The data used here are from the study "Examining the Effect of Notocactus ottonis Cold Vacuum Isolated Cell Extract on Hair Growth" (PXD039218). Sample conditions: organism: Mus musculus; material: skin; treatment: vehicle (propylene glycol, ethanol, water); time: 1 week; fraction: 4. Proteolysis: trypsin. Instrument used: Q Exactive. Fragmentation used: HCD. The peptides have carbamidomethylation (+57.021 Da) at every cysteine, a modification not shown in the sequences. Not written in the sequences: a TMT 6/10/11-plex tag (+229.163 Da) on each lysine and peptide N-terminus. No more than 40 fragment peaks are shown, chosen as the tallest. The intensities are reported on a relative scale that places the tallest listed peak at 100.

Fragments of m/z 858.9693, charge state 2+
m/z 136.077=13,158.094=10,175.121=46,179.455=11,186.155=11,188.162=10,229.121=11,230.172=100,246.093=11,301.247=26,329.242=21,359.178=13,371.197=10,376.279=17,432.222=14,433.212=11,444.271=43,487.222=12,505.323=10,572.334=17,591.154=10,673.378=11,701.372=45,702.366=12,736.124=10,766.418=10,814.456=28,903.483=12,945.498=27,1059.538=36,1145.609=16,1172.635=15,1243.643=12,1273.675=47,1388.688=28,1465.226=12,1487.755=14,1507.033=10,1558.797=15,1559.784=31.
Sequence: VDQEIMNIIQER
Reliability: 0.99
Molecular formula: C70[13C]4H126N19[15N]O24S
Error: +9.4 ppm
Cleavages seen: 10 of 11
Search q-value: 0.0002
Order taken from the database: Q10-E11
Ions assigned: 230.172 = cleaved tag | 1273.675 = y_10 | 175.121 = y_1 | 701.372 = b_4 | 444.271 = b_2 | 1059.538 = b_7 | 1388.688 = y_11 | 814.456 = b_5 | 945.498 = b_6 | 301.247 = a_1 | 329.242 = b_1 | 572.334 = b_3 | 1145.609 = y_9 | 1172.635 = b_8 | 432.222 = y_3 | 359.178 = int(IMN) | 903.483 = y_7 | 246.093 = int(MN) | 673.378 = a_4 | 158.094 = y_1-NH3 | 371.197 = int(QEI)